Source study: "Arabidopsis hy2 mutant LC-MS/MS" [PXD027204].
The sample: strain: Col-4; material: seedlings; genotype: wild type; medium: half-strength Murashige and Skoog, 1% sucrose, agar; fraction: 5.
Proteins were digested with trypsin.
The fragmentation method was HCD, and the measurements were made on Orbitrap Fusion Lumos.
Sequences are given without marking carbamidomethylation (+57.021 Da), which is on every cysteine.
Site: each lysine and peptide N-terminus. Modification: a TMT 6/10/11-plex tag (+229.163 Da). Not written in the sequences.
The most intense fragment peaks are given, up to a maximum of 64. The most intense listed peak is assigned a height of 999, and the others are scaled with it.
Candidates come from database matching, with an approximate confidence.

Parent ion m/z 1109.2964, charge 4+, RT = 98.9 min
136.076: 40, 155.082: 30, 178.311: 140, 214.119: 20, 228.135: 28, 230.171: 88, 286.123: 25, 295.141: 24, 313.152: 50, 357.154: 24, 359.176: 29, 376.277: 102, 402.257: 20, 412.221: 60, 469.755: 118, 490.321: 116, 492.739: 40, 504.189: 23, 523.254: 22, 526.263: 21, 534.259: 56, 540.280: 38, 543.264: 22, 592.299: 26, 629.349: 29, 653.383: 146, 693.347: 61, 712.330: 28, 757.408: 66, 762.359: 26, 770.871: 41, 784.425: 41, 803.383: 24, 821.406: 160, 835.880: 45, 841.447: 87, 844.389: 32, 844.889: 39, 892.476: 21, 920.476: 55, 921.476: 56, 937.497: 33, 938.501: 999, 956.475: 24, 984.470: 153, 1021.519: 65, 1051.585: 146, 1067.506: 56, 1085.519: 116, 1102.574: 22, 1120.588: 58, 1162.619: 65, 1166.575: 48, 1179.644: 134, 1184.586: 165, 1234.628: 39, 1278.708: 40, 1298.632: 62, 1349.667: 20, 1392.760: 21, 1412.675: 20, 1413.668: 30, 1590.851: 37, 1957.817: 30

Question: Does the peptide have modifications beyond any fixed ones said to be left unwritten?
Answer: Yes; oxidation on M1 and oxidation on M13.

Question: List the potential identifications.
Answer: M[+15.9949]GGTTQYTVNNQM[+15.9949]VNATLMNIADNPTNVQLPGMYNK
Match probability: 0.90
Not ruled out: M[+15.9949]GGTTQYTVNNQMVNATLM[+15.9949]NIADNPTNVQLPGMYNK 0.10

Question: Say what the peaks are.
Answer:
136.076 → imm. Y
155.082 → PG internal
214.119 → VN internal
228.135 → NI internal
230.171 → intact tag
286.123 → PGM internal
295.141 → NPT-H2O internal
313.152 → NPT internal
357.154 → NNQ internal
359.176 → LMN internal
376.277 → y1
412.221 → PTNV internal
469.755 → y6^2
490.321 → y2
504.189 → NNQM[+15.9949] internal
540.280 → PTNVQ internal
592.299 → b4
629.349 → b5-CH4SO
653.383 → y3
693.347 → b5
757.408 → b6-CH4SO
784.425 → y4
821.406 → b6
841.447 → y5
920.476 → b7-CH4SO
921.476 → y6-NH3
938.501 → y6
956.475 → a7
984.470 → b7
1021.519 → b8-CH4SO
1051.585 → y7
1067.506 → b8-H2O
1085.519 → b8
1120.588 → b9-CH4SO
1162.619 → y8-NH3
1166.575 → b9-H2O
1179.644 → y8
1184.586 → b9
1234.628 → b10-CH4SO
1278.708 → y9
1298.632 → b10
1392.760 → y10
1412.675 → b11
1413.668 → b11 13C
1590.851 → y12

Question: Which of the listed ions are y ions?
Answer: y1, y2, y3, y4, y5, y6, y7, y8, y9, y10 and y12.

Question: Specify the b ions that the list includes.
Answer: b4, b5, b6, b7, b8, b9, b10 and b11.